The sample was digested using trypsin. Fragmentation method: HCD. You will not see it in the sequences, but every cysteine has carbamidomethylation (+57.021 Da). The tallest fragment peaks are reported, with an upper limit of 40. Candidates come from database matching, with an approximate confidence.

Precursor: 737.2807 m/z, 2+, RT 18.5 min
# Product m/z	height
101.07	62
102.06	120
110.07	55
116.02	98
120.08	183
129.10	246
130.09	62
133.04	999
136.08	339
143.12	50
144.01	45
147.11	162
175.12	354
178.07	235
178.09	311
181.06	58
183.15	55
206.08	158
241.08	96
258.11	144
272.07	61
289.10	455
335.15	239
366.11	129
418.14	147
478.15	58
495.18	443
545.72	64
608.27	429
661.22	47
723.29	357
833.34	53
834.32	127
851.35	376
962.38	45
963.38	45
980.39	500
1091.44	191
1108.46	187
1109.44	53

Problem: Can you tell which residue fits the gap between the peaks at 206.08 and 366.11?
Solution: The gap amounts to 160.03; the matching residue is cysteine (C) with carbamidomethylation at residue mass 160.03.

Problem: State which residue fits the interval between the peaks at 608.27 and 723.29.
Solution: The residue mass of aspartate (D) is 115.03, which matches the gap of 115.02.

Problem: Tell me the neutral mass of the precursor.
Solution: 1472.547 Da, which is the difference m/z − 1.00728 multiplied by 2.

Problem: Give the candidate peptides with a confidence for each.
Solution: [Acetyl]-YCQEQDLCCR
Confidence in the match: 99%
Not ruled out: none

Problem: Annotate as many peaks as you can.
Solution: immonium Q (101.07) | immonium E (102.06) | immonium C(cam) (133.04) | immonium Y (136.08) | y1 (175.12) | a1 (178.09) | b1 (206.08) | int QE (258.11) | int CQ (289.10) | y2 (335.15) | b2 (366.11) | int CQE (418.14) | y3-NH3 (478.15) | y3 (495.18) | y8-H2O++ (545.72) | y4 (608.27) | y5 (723.29) | y6-H2O (833.34) | y6-NH3 (834.32) | y6 (851.35) | y7-H2O (962.38) | y7-NH3 (963.38) | y7 (980.39) | y8-NH3 (1091.44) | y8 (1108.46)

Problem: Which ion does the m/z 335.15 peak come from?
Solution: What appears at m/z 335.15 is y2, namely the last 2 residues (CR), charge 1+.

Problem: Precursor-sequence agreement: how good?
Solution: The theoretical m/z is 737.2814, which gives an error of -1.0 ppm.

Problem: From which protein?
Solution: Tubulointerstitial nephritis antigen-like (TINAGL1, Q9GZM7), residues 47 to 56.